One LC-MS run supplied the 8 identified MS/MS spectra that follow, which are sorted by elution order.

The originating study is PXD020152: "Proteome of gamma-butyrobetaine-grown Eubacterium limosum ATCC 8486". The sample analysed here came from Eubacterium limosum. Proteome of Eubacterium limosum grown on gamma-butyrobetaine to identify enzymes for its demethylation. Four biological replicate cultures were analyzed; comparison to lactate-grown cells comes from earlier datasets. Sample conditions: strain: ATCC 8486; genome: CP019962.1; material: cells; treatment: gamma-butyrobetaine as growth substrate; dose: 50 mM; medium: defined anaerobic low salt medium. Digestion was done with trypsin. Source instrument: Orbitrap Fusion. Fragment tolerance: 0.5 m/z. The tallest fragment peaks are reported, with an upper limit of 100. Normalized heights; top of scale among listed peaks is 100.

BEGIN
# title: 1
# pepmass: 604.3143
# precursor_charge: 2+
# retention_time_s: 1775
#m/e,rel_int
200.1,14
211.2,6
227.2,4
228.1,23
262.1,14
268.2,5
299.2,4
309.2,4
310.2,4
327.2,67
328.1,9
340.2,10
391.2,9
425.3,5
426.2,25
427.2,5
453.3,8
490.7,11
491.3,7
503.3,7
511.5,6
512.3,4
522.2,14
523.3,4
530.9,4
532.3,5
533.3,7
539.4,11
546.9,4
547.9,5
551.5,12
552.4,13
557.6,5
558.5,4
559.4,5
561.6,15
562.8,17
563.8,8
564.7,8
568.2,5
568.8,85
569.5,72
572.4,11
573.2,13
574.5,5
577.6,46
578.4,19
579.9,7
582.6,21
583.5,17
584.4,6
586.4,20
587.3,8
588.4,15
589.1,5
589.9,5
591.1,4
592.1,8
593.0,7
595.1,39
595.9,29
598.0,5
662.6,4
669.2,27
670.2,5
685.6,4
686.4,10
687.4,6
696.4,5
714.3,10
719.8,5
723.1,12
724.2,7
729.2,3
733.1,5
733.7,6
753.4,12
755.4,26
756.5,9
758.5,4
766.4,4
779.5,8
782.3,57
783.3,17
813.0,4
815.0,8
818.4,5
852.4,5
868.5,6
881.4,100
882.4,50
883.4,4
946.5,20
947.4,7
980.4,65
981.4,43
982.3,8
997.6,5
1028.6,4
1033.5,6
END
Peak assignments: 262.1 = y2 +SR, 391.2 = y3 +E, 522.2 = y4 +M, 669.2 = y5 +M[Oxidation], 782.3 = y6 +L, 881.4 = y7 +V, 980.4 = y8 +V, 490.7 = y8++, 228.1 = b2 +NL, 327.2 = b3 +V, 426.2 = b4 +V, 539.4 = b5 +L, 686.4 = b6 +M[Oxidation], 946.5 = b8 +ME, 1033.5 = b9 +S, 309.2 = b3-H2O, 310.2 = b3-NH3, 200.1 = a2, 299.2 = a3, 595.1 = precursor-H2O++, 427.2 = b4 M+1, 523.3 = y4 M+1, 670.2 = y5 M+1, 687.4 = b6 M+1, 783.3 = y6 M+1, 882.4 = y7 M+1, 947.4 = b8 M+1, 981.4 = y8 M+1
Interpretation: NLVVLM[Oxidation]MESR [probable, 90%] or NLVVLMM[Oxidation]ESR [unlikely, 10%]
Positional isomers that this scan does not fully resolve.
Formula: C50H90N14O16S2 | Observed mass: 1206.614 Da | Stretches of unproven order: N1-L2

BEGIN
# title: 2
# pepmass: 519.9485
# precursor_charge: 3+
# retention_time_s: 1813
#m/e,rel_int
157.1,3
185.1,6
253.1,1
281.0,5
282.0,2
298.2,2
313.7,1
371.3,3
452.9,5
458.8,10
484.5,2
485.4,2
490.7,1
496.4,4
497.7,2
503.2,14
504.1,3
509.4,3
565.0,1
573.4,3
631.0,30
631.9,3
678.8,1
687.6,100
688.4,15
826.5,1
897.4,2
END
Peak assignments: 371.3 = y7++, 509.4 = y9++ +IY, 573.4 = y10++ +Q, 631.0 = y11++ +D, 687.6 = y12++ +I, 458.8 = y12+++, 185.1 = b2 +AL, 298.2 = b3 +I, 157.1 = a2
Interpretation: ALIDQIYDIHAASK [confident, 99%]
Formula: C70H112N18O22 | Observed mass: 1556.824 Da | Stretches of unproven order: A1-L2, I6-Y7, D8-K14

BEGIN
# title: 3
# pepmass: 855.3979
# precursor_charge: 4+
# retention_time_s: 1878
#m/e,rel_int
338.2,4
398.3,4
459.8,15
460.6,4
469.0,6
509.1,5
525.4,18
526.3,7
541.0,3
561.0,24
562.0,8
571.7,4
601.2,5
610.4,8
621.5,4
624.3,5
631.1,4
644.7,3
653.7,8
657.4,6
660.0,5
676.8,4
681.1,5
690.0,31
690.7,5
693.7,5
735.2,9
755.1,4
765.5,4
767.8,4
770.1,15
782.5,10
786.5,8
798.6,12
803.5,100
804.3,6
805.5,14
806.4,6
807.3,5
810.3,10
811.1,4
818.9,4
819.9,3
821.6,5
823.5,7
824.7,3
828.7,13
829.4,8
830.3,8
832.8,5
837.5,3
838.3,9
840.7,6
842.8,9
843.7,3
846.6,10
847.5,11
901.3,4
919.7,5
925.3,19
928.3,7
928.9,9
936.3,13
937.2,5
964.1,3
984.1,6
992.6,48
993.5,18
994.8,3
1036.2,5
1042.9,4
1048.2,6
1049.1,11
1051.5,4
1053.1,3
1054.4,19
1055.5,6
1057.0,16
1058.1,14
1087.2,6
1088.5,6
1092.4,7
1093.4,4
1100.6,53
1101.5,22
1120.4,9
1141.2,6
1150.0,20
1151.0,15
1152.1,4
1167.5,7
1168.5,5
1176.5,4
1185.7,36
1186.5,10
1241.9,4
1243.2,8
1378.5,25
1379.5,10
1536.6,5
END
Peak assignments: 928.9 = y16++, 964.1 = y17++ +A, 992.6 = y18++ +G, 1057.0 = y19++ +E, 1100.6 = y20++ +S, 1150.0 = y21++ +V, 1185.7 = y22++ +A, 828.7 = y23+++ +L, 338.2 = b3 +HEA, 823.5 = b8, 936.3 = b9 +I, 525.4 = b10++ +L, 1120.4 = b11 +A, 561.0 = b11++, 610.4 = b12++ +V, 782.5 = b16++, 624.3 = y5-NH3, 937.2 = b9 M+1
Interpretation: HEAPADDSILAVSEGAENILSDDKGENNHENK [confident, 99%]
Formula: C140H220N42O58 | Observed mass: 3417.562 Da | Stretches of unproven order: H1-A3, P4-S8, E17-K32

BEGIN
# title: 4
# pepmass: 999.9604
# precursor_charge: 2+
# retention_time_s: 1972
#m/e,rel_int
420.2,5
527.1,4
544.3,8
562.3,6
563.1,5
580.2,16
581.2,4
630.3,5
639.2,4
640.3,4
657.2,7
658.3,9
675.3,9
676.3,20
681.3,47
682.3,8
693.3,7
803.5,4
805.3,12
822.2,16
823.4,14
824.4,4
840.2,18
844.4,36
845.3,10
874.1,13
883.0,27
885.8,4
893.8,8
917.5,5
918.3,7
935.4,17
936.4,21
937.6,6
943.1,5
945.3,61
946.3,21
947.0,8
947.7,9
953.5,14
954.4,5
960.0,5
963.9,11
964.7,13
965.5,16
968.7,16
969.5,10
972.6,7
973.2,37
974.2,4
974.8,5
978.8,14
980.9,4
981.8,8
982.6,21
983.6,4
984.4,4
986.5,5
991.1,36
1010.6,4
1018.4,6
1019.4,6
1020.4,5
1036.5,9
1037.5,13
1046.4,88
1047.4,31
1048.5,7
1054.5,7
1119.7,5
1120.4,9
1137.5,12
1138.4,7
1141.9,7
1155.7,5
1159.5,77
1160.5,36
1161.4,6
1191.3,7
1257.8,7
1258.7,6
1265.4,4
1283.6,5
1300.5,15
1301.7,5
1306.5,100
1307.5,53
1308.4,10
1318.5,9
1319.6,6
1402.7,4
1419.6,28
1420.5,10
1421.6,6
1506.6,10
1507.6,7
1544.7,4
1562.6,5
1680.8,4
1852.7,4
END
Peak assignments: 420.2 = y4, 681.3 = y6 +TC[Carbamidomethyl], 844.4 = y7 +Y, 945.3 = y8 +T, 1046.4 = y9 +T, 1159.5 = y10 +L, 1306.5 = y11 +F, 1506.6 = y13 +SL, 883.0 = y16++ +SGN, 693.3 = b7, 953.5 = b9 +FL, 1054.5 = b10 +T, 1155.7 = b11 +T, 1318.5 = b12 +Y, 1680.8 = b15 +TC[Carbamidomethyl]T, 1852.7 = b17 +GD, 675.3 = b7-H2O, 676.3 = b7-NH3, 935.4 = b9-H2O, 936.4 = b9-NH3, 1036.5 = b10-H2O, 1037.5 = b10-NH3, 1137.5 = b11-H2O, 1300.5 = b12-H2O, 1562.6 = b14-NH3, 580.2 = y5 or b6, 1419.6 = y12 or b13, 991.1 = precursor-H2O++, 682.3 = y6 M+1, 845.3 = y7 M+1, 937.6 = b9-NH3 M+1, 946.3 = y8 M+1, 954.4 = b9 M+1, 1047.4 = y9 M+1, 1160.5 = y10 M+1, 1307.5 = y11 M+1, 1319.6 = b12 M+1, 1507.6 = y13 M+1
Interpretation: SFSGNSLFLTTYTC[Carbamidomethyl]TGDK [confident, 99%]
Formula: C87H131N21O31S | Observed mass: 1997.906 Da | Stretches of unproven order: S1-F2, S3-N5, S6-L7, T13-C14, G16-D17

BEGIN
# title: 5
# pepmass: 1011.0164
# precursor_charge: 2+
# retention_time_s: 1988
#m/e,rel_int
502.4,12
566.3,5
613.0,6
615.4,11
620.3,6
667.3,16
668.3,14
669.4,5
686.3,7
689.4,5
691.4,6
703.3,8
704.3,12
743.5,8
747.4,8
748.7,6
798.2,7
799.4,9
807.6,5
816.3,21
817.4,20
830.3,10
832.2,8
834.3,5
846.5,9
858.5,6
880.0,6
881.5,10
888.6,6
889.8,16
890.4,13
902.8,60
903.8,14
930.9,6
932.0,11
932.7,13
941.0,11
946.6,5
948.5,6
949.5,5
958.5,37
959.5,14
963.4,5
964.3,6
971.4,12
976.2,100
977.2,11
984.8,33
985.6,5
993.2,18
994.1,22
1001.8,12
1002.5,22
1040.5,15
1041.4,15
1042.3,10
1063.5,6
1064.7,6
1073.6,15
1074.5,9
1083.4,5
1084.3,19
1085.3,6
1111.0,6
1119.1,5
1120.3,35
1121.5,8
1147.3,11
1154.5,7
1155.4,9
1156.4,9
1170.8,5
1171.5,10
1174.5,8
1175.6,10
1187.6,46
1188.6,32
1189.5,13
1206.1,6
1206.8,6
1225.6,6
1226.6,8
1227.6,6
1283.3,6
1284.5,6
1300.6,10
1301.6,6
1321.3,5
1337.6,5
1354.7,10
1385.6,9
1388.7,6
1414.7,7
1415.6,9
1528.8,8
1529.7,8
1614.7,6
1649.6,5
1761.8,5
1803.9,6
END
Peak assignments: 502.4 = y4, 615.4 = y5 +L, 686.3 = y6 +A, 743.5 = y7 +G, 958.5 = y9 +TN, 1073.6 = y10 +D, 1187.6 = y11 +N, 1300.6 = y12 +I, 1414.7 = y13 +N, 1528.8 = y14 +N, 846.5 = y15++ +Y, 946.6 = y17++ +LS, 834.3 = b7, 948.5 = b8 +N, 1063.5 = b9 +D, 703.3 = b6-H2O, 704.3 = b6-NH3, 816.3 = b7-H2O, 1388.7 = b13-H2O, 1001.8 = precursor-H2O++, 959.5 = y9 M+1, 1074.5 = y10 M+1, 1188.6 = y11 M+1, 1301.6 = y12 M+1, 1529.7 = y14 M+1
Interpretation: ELSYNNINDTNGALEILK [confident, 99%]
Formula: C87H141N23O32 | Observed mass: 2020.018 Da | Stretches of unproven order: L2-S3, T10-N11, E15-K18

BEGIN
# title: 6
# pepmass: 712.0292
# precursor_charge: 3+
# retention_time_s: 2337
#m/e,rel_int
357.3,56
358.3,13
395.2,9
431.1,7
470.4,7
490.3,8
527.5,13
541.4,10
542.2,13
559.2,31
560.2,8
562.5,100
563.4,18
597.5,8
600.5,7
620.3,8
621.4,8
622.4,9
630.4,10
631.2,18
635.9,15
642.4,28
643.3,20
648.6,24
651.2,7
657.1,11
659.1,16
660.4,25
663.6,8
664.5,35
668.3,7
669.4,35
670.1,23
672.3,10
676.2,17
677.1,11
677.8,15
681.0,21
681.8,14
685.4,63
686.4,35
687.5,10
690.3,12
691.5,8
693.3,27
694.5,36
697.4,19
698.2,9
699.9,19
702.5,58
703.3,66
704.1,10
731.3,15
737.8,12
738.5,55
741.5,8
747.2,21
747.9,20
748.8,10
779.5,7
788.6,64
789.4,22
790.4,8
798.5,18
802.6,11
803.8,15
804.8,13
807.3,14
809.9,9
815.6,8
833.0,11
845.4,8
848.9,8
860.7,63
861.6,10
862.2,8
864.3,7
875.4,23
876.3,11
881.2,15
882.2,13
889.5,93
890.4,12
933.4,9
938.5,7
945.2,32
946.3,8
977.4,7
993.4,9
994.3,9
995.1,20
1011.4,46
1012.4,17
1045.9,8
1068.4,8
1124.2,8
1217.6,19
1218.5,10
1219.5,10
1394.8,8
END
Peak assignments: 357.3 = y3 +PIK, 470.4 = y4 +I, 642.4 = y6 +DG, 741.5 = y7 +V, 798.5 = y8 +G, 562.5 = y11++ +PDL, 635.9 = y12++ +F, 664.5 = y13++ +G, 788.6 = y15++ +TF, 559.2 = b5, 807.3 = b7 +TF, 864.3 = b8 +G, 1011.4 = b9 +F, 697.4 = b13++, 833.0 = b16++ +VDG, 889.5 = b17++ +I, 779.5 = y15-H2O++, 542.2 = b5-NH3, 358.3 = y3 M+1, 560.2 = b5 M+1, 1012.4 = b9 M+1
Interpretation: SEDNITFGFPDLGVDGIPIK [confident, 99%]
Formula: C97H148N22O32 | Observed mass: 2133.066 Da | Stretches of unproven order: S1-I5, T6-F7, P10-L12, D15-G16, P18-K20

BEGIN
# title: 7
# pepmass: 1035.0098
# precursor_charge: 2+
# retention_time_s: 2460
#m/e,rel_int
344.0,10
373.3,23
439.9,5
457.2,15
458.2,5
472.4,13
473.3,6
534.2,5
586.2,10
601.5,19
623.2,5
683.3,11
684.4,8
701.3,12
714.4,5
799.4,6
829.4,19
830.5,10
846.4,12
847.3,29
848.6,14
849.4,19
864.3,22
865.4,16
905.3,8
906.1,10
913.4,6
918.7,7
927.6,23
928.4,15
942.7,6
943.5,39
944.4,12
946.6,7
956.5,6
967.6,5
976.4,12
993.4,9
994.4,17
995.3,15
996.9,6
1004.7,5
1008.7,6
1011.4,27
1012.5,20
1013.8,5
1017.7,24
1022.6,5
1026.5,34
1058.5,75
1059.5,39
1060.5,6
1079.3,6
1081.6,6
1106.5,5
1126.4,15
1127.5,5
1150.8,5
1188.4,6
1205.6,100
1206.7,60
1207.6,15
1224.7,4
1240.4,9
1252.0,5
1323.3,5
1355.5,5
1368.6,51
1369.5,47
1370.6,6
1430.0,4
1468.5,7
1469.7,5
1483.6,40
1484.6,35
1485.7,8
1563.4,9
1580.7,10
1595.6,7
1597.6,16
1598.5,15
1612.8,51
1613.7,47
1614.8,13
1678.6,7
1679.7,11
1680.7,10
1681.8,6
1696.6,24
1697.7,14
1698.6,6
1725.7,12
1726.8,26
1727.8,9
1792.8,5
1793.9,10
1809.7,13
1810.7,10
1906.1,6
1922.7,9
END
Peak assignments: 373.3 = y3 +LLK, 601.5 = y5 +EV, 714.4 = y6 +L, 829.4 = y7 +D, 943.5 = y8 +N, 1058.5 = y9 +D, 1205.6 = y10 +F, 1368.6 = y11 +Y, 1483.6 = y12 +D, 1612.8 = y13 +E, 1725.7 = y14 +I, 927.6 = y15++ +Q, 344.0 = b3 +TNQ, 457.2 = b4 +I, 586.2 = b5 +E, 701.3 = b6 +D, 864.3 = b7 +Y, 1011.4 = b8 +F, 1126.4 = b9 +D, 1240.4 = b10 +N, 1355.5 = b11 +D, 1468.5 = b12 +L, 1597.6 = b13 +E, 1696.6 = b14 +V, 1809.7 = b15 +L, 1922.7 = b16 +L, 1595.6 = y13-NH3, 683.3 = b6-H2O, 846.4 = b7-H2O, 847.3 = b7-NH3, 993.4 = b8-H2O, 994.4 = b8-NH3, 1678.6 = b14-H2O, 1679.7 = b14-NH3, 1792.8 = b15-NH3, 472.4 = y4 or y8++, 458.2 = b4 M+1, 830.5 = y7 M+1, 865.4 = b7 M+1, 944.4 = y8 M+1, 1012.5 = b8 M+1, 1059.5 = y9 M+1, 1127.5 = b9 M+1, 1206.7 = y10 M+1, 1369.5 = y11 M+1, 1469.7 = b12 M+1, 1484.6 = y12 M+1, 1598.5 = b13 M+1, 1613.7 = y13 M+1, 1680.7 = b14-NH3 M+1, 1697.7 = b14 M+1, 1810.7 = b15 M+1
Interpretation: TNQIEDYFDNDLEVLLK [confident, 99%]
Formula: C92H141N21O33 | Observed mass: 2068.005 Da | Stretches of unproven order: T1-N2

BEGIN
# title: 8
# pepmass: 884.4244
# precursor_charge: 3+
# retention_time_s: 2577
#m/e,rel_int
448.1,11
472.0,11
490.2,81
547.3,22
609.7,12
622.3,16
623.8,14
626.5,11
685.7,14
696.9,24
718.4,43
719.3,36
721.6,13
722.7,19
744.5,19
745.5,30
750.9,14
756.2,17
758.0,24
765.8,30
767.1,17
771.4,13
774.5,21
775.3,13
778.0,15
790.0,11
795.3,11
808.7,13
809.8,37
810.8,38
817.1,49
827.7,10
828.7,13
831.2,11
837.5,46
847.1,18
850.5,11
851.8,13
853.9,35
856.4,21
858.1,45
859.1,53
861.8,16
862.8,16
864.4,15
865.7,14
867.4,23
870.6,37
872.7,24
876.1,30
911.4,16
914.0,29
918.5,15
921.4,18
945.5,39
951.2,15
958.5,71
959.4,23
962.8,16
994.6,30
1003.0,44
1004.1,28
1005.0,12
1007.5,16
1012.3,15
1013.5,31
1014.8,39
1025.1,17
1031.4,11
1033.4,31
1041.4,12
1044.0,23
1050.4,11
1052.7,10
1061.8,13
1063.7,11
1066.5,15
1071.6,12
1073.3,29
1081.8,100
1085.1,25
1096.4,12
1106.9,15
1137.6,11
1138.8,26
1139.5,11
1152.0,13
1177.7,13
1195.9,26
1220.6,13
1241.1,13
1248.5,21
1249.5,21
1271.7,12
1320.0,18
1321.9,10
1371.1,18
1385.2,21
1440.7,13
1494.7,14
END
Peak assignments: 490.2 = y4, 718.4 = y6 +DI, 918.5 = y8 +SL, 1033.4 = y9 +D, 1248.5 = b13, 774.5 = b16++ +GEL, 809.8 = b17++ +A, 867.4 = b18++ +D, 1025.1 = b21++ +SLD, 1081.8 = b22++ +I, 1195.9 = b24++ +DL, 958.5 = b20-H2O++
Interpretation: C[Carbamidomethyl]NDFGAGGVSVAIGELADSLDIDLDK [probable, 90%]
Formula: C112H179N29O43S | Observed mass: 2650.251 Da | Stretches of unproven order: C1-I13, G14-L16, S19-L20, D23-L24, D25-K26